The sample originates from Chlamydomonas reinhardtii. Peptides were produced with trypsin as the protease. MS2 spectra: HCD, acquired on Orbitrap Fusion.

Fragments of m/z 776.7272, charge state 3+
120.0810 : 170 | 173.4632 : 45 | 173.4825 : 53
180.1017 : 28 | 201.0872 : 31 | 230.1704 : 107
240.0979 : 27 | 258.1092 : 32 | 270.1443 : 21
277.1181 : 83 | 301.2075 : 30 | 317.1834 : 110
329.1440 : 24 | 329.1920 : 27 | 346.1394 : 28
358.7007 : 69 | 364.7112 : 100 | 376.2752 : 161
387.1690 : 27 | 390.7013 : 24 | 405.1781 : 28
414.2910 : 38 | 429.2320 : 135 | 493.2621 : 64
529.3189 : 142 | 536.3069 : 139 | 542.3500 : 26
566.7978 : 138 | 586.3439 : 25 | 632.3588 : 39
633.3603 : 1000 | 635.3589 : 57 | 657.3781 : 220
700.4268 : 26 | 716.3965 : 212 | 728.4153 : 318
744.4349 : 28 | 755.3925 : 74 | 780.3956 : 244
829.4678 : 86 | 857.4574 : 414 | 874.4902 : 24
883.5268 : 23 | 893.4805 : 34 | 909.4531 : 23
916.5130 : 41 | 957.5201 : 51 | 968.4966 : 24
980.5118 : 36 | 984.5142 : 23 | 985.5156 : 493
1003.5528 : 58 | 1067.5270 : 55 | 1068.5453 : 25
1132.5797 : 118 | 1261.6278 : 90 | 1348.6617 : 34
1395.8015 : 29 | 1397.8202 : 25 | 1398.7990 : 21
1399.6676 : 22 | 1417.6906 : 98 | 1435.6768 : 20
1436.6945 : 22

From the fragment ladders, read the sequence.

The precursor at m/z 776.7272 with charge 3+ has a neutral mass of 2327.160 Da.

y ions: C-terminus first, starting mass water plus a proton (19.018):
y1 376.2752: +357.2574 = K(+229.16)
y2 536.3069: +160.0317 = C(+57.02)
y3 633.3603: +97.0534 = P
y4 780.3956: +147.0353 = M(+15.99)
y5 893.4805: +113.0849 = L/I
y6 980.5118: +87.0313 = S
Step from the last y ion to MH+: 1347.66 = a gap, not read here

The b series goes from the N-terminus, and its starting value is a proton (1.007):
b1 301.2075: +300.2002 = A with the terminal +229.16
b2 414.2910: +113.0835 = L/I
b3 529.3189: +115.0279 = D
b4 657.3781: +128.0592 = Q
b5 728.4153: +71.0372 = A
b6 857.4574: +129.0421 = E
b7 985.5156: +128.0582 = Q
b8 1132.5797: +147.0641 = F
b9 1261.6278: +129.0481 = E
b10 1348.6617: +87.0339 = S

With a calculated mass of 2327.154 Da, [TMT6plex]-ALDQAEQFESSIM[Oxidation]PC[Carbamidomethyl]K[TMT6plex] is the matched peptide. The masses do not tell L from I, so that choice is not read from the ladders.

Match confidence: 99%
Peaks accounted for:
y1 376.2752
y2 536.3069
y3 633.3603
y3++ 317.1834
y4 780.3956
y4++ 390.7013
y5 893.4805
y6 980.5118
b1 301.2075
b2 414.2910
b3 529.3189
b4 657.3781
b5 728.4153
b6 857.4574
b7 985.5156
b8 1132.5797
b9 1261.6278
b10 1348.6617
y4-CH4SO 716.3965
y4-CH4SO++ 358.7007
y6-CH4SO 916.5130
b7-NH3 968.4966
b11-H2O 1417.6906
a6 829.4678
a7 957.5201
parent-CH4SO+++ 755.3925
int AE 201.0872
int EQ-H2O 240.0979
int EQ 258.1092
int FE 277.1181
int QAE 329.1440
int EQF-H2O 387.1690
int EQF 405.1781
immonium F 120.0810
intact tag 230.1704